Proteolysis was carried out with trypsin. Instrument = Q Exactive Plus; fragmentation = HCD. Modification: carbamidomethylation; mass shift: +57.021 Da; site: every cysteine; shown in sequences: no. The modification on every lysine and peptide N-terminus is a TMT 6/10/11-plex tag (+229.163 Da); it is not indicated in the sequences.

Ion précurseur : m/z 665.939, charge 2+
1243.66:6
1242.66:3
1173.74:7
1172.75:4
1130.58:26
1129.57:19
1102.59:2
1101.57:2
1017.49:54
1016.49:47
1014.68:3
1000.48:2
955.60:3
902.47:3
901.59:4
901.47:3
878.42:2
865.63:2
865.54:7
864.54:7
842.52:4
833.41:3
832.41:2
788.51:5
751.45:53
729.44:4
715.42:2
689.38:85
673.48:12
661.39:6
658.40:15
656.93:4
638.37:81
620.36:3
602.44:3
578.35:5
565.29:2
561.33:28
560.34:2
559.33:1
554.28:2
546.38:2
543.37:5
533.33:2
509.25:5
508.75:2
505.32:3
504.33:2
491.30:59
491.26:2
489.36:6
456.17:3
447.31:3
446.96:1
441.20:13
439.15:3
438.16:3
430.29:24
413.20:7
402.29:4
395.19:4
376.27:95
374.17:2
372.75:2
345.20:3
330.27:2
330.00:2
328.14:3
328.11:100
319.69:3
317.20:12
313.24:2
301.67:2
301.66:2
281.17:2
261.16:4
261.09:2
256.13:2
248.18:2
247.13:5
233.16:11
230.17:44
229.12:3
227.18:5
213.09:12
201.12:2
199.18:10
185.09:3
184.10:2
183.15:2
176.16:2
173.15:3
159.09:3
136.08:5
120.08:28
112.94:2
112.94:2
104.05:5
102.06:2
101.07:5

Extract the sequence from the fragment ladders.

The uncharged mass of the precursor at m/z 665.939 (2+) is 1329.863 Da.

y ladder, read from the C-terminal end, beginning with water plus a proton (19.018):
y1 376.27: +357.25 = K(+229.16)
y2 489.36: +113.09 = L/I
y3 602.44: +113.08 = L/I
y4 673.48: +71.04 = A
y5 788.51: +115.03 = D
y6 901.59: +113.08 = L/I
y7 1014.68: +113.09 = L/I
From the last y ion up to MH+: 316.19 = S with the terminal +229.16

The b ladder begins at 1.007 (a proton) and is read from the N-terminus:
b1 317.20: +316.19 = S with the terminal +229.16
b2 430.29: +113.09 = L/I
b3 543.37: +113.08 = L/I
b4 658.40: +115.03 = D
b5 729.44: +71.04 = A
b6 842.52: +113.08 = L/I
b7 955.60: +113.08 = L/I
From the final b ion to the full peptide (MH+, water subtracted): 357.26 = K(+229.16)

This spectrum was matched to SILDALLK, which has a computed mass of 1329.864 Da. Telling L from I takes more than these masses.

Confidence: very high
Identified fragments: y1+ at 376.27, whole tag at 230.17, b2+ at 430.29, b4+ at 658.40, b1+ at 317.20, y4+ at 673.48, y2+ at 489.36, y5+ at 788.51, b3+ at 543.37, b6+ at 842.52, precursor-H2O++ at 656.93, a2+ at 402.29, b5+ at 729.44, y6+ at 901.59, b7+ at 955.60, y7+ at 1014.68, y3+ at 602.44